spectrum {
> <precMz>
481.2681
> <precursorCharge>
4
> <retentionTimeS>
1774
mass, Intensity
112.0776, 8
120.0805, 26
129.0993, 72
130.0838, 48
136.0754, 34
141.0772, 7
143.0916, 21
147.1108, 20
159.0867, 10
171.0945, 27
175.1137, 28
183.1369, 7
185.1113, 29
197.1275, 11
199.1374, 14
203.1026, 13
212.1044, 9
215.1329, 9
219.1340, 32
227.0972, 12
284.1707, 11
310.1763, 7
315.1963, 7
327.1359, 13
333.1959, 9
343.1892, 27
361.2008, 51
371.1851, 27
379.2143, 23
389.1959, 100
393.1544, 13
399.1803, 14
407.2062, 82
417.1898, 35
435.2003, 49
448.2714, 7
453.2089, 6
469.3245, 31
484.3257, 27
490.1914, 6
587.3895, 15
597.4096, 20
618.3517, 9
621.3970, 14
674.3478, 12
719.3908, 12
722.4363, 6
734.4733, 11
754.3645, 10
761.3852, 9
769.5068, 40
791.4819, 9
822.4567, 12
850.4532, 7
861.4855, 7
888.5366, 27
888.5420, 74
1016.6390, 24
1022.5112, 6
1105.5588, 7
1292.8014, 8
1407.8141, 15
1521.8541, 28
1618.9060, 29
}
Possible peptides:
* TTTPNDYLKPGHIVPLR: 99%
PTMs: none; Elemental formula: C87H140N24O25; Calculated mass: 1921.0421 Da; Matched intensity: 22%; Bonds covered: 11 of 16
Identified fragments:
  136.08 Y immonium
  203.10 b2
  484.33 y4
  490.19 int PNDY
  597.41 y5
  734.47 y6
  791.48 y7
  888.54 y8
  1016.64 y9
  1292.80 y11
  1407.81 y12
  1521.85 y13
  1618.91 y14

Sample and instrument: The digestion used trypsin.